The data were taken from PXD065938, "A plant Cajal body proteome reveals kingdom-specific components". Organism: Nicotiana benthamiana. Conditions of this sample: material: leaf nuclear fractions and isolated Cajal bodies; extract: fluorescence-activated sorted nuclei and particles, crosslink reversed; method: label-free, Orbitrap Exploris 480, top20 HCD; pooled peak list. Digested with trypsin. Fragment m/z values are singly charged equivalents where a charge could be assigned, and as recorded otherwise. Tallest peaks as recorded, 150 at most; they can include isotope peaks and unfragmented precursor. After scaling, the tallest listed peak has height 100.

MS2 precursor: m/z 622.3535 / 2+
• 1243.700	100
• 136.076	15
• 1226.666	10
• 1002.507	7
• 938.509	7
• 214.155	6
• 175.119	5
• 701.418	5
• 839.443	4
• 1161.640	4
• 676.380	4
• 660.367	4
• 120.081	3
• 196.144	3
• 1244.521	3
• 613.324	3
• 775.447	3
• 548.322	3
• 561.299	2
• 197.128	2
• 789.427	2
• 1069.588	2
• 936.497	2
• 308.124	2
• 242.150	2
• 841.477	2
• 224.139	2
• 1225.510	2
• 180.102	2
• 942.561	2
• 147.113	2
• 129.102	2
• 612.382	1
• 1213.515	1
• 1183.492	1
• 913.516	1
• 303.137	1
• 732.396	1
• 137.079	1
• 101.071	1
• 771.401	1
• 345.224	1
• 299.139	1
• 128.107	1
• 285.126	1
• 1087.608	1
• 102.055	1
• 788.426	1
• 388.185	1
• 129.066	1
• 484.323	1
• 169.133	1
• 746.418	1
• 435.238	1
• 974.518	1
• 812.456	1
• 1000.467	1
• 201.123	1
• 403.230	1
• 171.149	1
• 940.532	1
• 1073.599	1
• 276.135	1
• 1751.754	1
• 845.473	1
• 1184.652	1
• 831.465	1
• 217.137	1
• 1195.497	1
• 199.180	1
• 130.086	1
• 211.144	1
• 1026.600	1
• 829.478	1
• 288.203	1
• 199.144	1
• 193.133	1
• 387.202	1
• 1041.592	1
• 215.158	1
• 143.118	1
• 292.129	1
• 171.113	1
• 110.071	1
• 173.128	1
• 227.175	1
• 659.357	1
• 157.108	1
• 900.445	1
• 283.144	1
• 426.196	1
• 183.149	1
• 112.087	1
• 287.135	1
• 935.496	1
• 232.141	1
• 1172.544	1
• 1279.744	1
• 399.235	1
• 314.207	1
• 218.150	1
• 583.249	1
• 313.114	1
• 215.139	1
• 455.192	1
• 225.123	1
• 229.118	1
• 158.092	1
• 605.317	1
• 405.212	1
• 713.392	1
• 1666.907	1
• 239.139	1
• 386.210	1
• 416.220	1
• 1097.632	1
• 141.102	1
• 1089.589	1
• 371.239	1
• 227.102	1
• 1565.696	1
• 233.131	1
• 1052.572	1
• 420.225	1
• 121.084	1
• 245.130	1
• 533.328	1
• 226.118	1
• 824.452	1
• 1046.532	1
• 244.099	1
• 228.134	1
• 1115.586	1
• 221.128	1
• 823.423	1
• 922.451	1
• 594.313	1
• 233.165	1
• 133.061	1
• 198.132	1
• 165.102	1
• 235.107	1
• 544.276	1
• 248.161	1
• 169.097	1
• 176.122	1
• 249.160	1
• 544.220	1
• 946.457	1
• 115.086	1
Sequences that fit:
- RLELLSEVER [very likely]
PTMs: none
Error: -0.6 ppm
Intensity explained: 41%
Cleavages seen: 5 of 9
Measured neutral mass: 1242.692 Da
Order not shown by the fragments: L4-E7, V8-E9
Fragment assignments: immonium E 102.055, immonium R-NH3 112.087, y1-H2O 157.108, y1-NH3 158.092, y1 175.119, y1 isotope 176.122, y2-NH3 287.135, a3 371.239, b3 399.235, y3 403.230, b7-NH3 824.452, b7 841.477, y7 845.473, y8 974.518, a9 1041.592, b9 1069.588, y9 1087.608, precursor 1243.700